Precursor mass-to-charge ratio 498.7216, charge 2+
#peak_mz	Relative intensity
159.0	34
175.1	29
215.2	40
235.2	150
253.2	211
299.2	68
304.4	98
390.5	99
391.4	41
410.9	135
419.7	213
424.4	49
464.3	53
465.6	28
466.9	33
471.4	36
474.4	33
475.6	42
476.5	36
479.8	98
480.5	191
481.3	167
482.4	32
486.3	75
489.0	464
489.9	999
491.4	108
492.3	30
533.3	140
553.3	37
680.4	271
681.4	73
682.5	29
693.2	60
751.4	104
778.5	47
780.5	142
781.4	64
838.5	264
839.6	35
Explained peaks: b2 at 159.0, y1 at 175.1, b4-H2O at 299.2, y2 at 304.4, y7-H2O++ at 410.9, y7++ at 419.7, b5 at 464.3, precursor-H2O++ at 489.9, y4 at 533.3, y5 at 680.4, y5 iso1 at 681.4, y6 at 751.4, y7 at 838.5, y7 iso1 at 839.6
Putative peptide: SASAFNDER (0.99)
Mods: none
Molecular formula: C40H61N13O17
Precursor error: -2.2 ppm
Neutral mass: 995.429 Da
Order not fixed by the main ion series: S1-A2, N6-D7

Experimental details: Sample origin: Magallana gigas. The sample: material: gill mitochondria. The peptides come from proteins digested with trypsin. The spectra were recorded with CID fragmentation. Fragment masses are of low resolution, good to about 0.5 m/z.